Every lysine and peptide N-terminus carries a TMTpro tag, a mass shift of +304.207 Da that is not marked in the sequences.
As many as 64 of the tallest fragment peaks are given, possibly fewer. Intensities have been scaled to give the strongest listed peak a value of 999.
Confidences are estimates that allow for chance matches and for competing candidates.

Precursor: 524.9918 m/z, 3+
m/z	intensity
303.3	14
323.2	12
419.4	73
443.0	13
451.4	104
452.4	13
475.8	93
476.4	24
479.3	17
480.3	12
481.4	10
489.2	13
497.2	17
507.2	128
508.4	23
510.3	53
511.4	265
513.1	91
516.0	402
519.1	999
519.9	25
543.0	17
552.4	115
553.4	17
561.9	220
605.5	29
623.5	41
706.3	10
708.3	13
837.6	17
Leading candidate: GYLQALATK - very strong, 99%
Molecular formula: C60[13C]14H123N13[15N]4O19 | Calculated monoisotopic mass: 1571.9532 Da | Precursor mass error: +0.2 ppm | Matched intensity: 87% | Backbone bonds with an ion: 4 of 8 | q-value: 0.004 | Source protein: Serine/threonine-protein kinase Genghis Khan (gek, Q9W1B0) | Protein's organism: Drosophila melanogaster | Precursor neutral mass: 1571.954 Da
Peak labels: 451.4 (y1), 552.4 (y2), 623.5 (y3), 419.4 (b5^2), 475.8 (b6^2), 511.4 (b7^2), 561.9 (b8^2), 605.5 (y3-18), 516.0 (y7-18^2), 507.2 (b2-18), 519.1 (precursor-18^3), 452.4 (y1+i), 553.4 (y2+i)

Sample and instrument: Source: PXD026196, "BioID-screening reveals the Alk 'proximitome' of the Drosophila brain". The sample material stems from Drosophila melanogaster. The study maps proteins in proximity to the receptor tyrosine kinase Alk in the Drosophila larval brain by in vivo proximity labelling with BirA*, TurboID and miniTurbo fused to endogenous Alk via CRISPR/Cas9 knock-in. Biotinylated proteins were enriched on streptavidin and quantified by multiplexed TMTpro LC-MS/MS against control brains. The sample: material: larval brain; extract: streptavidin pull-down of biotinylated proteins. Digested with trypsin. MS instrument: Orbitrap Fusion Lumos | fragmentation: CID. Expect fragment mass errors of up to 0.5 m/z.